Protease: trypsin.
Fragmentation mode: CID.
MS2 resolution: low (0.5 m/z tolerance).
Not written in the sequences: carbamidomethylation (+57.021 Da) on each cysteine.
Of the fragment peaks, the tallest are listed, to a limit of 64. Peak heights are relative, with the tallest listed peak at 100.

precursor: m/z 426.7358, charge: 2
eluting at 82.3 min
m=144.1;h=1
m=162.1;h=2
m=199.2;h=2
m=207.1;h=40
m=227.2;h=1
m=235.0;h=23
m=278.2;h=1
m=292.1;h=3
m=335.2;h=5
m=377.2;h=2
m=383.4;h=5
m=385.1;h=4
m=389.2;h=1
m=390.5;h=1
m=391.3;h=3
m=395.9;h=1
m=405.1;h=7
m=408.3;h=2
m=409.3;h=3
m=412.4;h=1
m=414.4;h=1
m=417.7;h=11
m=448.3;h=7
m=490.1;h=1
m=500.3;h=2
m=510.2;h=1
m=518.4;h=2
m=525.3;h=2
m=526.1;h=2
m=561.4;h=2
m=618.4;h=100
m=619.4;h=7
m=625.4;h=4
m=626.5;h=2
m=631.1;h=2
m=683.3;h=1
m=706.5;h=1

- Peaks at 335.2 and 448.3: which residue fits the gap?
  Peak-to-peak difference 113.1; matches leucine or isoleucine (L/I), residue mass 113.1.

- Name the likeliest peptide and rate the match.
  SFGLLGMK
Confidence: 99%

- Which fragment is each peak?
  y(3) at 335.2, y(4) at 448.3, y(5) at 561.4, y(6) at 618.4, y(7)^2+ at 383.4, b(2) at 235.0, b(3) at 292.1, b(4) at 405.1, a(2) at 207.1, p-18^2+ at 417.7, y(6) isotope at 619.4

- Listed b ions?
  b2, b3 and b4.

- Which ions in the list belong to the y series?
  y3, y4, y5, y6 and y7.

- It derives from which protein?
  Signal transduction histidine-protein kinase/phosphatase DegS (degS, P13799), residues 348 to 355.